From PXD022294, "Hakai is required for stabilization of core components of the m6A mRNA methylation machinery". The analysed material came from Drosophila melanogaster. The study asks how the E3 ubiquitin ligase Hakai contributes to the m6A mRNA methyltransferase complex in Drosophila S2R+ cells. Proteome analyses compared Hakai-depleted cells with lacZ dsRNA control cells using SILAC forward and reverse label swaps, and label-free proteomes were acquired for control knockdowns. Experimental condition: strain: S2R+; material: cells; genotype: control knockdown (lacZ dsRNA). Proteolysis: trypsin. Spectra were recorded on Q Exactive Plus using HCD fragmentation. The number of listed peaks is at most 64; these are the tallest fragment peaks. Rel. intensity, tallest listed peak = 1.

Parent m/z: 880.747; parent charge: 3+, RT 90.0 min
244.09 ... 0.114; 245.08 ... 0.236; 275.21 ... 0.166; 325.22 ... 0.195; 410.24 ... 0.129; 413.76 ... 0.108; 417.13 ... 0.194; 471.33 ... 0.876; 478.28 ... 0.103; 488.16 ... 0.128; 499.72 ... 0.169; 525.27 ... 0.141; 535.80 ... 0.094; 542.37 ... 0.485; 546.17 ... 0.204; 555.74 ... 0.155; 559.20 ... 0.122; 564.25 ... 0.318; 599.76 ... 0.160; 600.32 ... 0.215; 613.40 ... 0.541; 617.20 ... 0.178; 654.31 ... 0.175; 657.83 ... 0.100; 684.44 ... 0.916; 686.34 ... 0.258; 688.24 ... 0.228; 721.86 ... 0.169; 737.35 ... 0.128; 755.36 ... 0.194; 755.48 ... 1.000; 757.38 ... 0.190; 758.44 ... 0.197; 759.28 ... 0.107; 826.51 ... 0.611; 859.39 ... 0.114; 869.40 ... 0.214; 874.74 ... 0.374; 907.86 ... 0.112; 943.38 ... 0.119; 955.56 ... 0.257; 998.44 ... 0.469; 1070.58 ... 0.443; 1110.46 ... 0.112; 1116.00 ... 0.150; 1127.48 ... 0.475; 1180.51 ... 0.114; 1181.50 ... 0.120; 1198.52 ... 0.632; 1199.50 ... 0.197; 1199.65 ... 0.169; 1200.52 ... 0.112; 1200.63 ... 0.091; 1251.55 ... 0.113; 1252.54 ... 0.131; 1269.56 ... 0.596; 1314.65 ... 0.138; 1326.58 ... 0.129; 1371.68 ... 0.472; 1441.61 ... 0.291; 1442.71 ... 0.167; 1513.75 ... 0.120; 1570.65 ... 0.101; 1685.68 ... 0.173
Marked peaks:
* 244.09 = NE internal
* 245.08 = DE internal
* 275.21 = y2
* 325.22 = PVK internal
* 410.24 = b4
* 413.76 = y9++
* 417.13 = GDED internal
* 471.33 = y4
* 478.28 = y10++
* 499.72 = b9++
* 525.27 = b5
* 535.80 = y11++
* 542.37 = y5
* 555.74 = b10-NH3++
* 564.25 = b10++
* 599.76 = b11++
* 600.32 = y12++
* 613.40 = y6
* 654.31 = b6
* 657.83 = y13++
* 684.44 = y7
* 686.34 = y14++
* 721.86 = y15++
* 737.35 = b7-H2O
* 755.36 = b7
* 755.48 = y8
* 757.38 = y16++
* 826.51 = y9
* 869.40 = b8
* 874.74 = p-H2O+++
* 907.86 = b17++
* 943.38 = b18++
* 955.56 = y10
* 998.44 = b9
* 1070.58 = y11
* 1110.46 = b10-NH3
* 1116.00 = y22++
* 1127.48 = b10
* 1180.51 = b11-H2O
* 1181.50 = b11-NH3
* 1198.52 = b11
* 1251.55 = b12-H2O
* 1252.54 = b12-NH3
* 1269.56 = b12
* 1314.65 = y13
* 1326.58 = b13
* 1371.68 = y14
* 1441.61 = b14
* 1442.71 = y15
* 1513.75 = y16
* 1570.65 = b15
* 1685.68 = b16
Sequence: (-17.03)-QGIKDETNEEAAGDEDEAAAAAPVKK - 0.99
PTMs: cyclisation to pyroglutamate on the N-terminus; Elemental formula: C109H174N30O46; Calculated mass: 2639.2198 Da; Explained intensity: 88%; Bond coverage: 20 of 25; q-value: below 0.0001; Protein: RE14391p (Sec63, Q9VS57); Measured neutral mass: 2639.219 Da